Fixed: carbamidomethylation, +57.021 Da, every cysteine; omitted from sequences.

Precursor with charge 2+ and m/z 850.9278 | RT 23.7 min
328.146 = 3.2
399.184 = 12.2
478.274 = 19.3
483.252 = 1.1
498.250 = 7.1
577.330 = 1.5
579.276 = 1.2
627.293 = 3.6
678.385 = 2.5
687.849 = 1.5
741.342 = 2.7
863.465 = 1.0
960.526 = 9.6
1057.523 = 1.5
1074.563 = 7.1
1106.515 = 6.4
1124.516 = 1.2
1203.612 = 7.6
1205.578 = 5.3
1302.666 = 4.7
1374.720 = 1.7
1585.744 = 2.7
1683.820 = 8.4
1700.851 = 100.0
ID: [Acetyl]-ADVAVENPANTVPPHK
ID confidence: 99%
Close rivals: nothing close
Mods: acetylation on the N-terminus
Calculated monoisotopic mass: 1699.8529 Da
Precursor mass error: -7.0 ppm
Explained intensity: 93%
Bonds covered: 9 of 15
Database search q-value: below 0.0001
Protein match: 26S proteasome regulatory subunit 6B homolog (PDIGIT_LOCUS11577, A0A9W4XNI8)
Taxon: Periconia digitata
Order not fixed by the main ion series: A1-V3, A9-N10, P13-K16
Fragment assignments: [(328.146, "b3"), (399.184, "b4"), (478.274, "y4"), (483.252, "int. PANTV"), (498.250, "b5"), (577.330, "y5"), (627.293, "b6"), (678.385, "y6"), (741.342, "b7"), (863.465, "y8"), (960.526, "y9"), (1057.523, "y10-NH3"), (1074.563, "y10"), (1106.515, "b11-H2O"), (1124.516, "b11"), (1203.612, "y11"), (1205.578, "b12-H2O"), (1302.666, "y12"), (1700.851, "precursor")]

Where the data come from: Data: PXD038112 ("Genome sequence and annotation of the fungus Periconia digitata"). The sample was prepared from Periconia digitata. Sample conditions: strain: Y3 (CNCM I-4278); material: mycelium. Proteins were subjected to digestion with trypsin. Acquisition instrument: timsTOF Pro.